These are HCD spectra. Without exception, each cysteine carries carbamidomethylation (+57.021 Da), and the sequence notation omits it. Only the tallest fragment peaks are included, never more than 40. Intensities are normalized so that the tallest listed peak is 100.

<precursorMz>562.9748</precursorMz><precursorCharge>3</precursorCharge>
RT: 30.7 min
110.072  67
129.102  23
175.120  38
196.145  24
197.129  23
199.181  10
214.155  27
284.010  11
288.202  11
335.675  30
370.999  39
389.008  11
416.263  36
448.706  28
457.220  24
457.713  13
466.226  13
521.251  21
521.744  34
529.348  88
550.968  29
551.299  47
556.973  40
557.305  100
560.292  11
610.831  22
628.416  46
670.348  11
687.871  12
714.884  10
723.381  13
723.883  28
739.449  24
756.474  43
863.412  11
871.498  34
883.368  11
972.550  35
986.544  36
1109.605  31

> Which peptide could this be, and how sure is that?
QLAHQHTDQVIQLR (almost certain, 99%)

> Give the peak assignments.
110.072 -> Imm-H, 175.120 -> y1, 214.155 -> a2, 288.202 -> y2, 416.263 -> y3, 457.220 -> b8-H2O++, 457.713 -> b8-NH3++, 466.226 -> b8++, 521.251 -> b9-H2O++, 521.744 -> b9-NH3++, 529.348 -> y4, 556.973 -> prec-H2O+++, 557.305 -> prec-NH3+++, 560.292 -> b5-H2O, 610.831 -> y10-NH3++, 628.416 -> y5, 687.871 -> y11++, 714.884 -> y12-NH3++, 723.381 -> y12++, 739.449 -> y6-NH3, 756.474 -> y6, 871.498 -> y7, 972.550 -> y8, 1109.605 -> y9

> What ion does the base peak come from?
m/z 557.305 = prec-NH3+++; the whole peptide after loss of ammonia.

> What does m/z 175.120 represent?
The ion observed at m/z 175.120 is y1. It represents the last residue (R), charge 1+.

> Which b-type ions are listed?
b8.